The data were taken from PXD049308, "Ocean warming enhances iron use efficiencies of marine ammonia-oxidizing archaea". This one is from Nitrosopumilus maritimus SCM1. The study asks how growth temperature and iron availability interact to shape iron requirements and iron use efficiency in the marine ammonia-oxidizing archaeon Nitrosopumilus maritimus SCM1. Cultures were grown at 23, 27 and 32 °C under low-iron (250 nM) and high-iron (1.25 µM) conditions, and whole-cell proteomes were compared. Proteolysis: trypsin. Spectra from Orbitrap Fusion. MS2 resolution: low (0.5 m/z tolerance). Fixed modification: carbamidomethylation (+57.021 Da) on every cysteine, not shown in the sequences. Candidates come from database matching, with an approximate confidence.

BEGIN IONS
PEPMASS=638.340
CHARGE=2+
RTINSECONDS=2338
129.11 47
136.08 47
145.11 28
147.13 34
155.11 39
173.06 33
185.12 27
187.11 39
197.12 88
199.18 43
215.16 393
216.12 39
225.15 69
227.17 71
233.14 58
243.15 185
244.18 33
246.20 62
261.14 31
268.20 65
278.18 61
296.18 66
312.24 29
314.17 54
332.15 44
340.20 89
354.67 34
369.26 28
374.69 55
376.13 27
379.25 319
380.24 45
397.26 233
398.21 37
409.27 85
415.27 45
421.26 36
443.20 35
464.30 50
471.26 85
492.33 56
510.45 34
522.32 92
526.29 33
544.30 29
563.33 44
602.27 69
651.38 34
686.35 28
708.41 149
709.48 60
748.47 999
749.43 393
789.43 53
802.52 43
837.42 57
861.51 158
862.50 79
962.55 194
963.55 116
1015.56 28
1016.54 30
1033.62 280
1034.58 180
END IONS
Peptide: ELATLPELMMK, 99%
PTMs: none | Formula: C56H98N12O17S2 | Calculated monoisotopic mass: 1274.6614 Da | Intensity explained: 65% | Cleavages seen: 9 of 10 | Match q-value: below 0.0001 | Species: Nitrosopumilus maritimus | Observed mass: 1274.665 Da | Order taken from the database: E1-L2
Peak identities: 129.11 -> y1-H2O, 147.13 -> y1, 215.16 -> a2, 225.15 -> b2-H2O, 243.15 -> b2, 261.14 -> y2-NH3, 278.18 -> y2, 296.18 -> b3-H2O, 314.17 -> b3, 374.69 -> y6²⁺, 397.26 -> b4-H2O, 398.21 -> b4-H2O 13C, 409.27 -> y3, 415.27 -> b4, 522.32 -> y4, 651.38 -> y5, 748.47 -> y6, 749.43 -> y6 13C, 861.51 -> y7, 862.50 -> y7 13C, 962.55 -> y8, 963.55 -> y8 13C, 1015.56 -> y9-H2O, 1016.54 -> y9-NH3, 1033.62 -> y9, 1034.58 -> y9 13C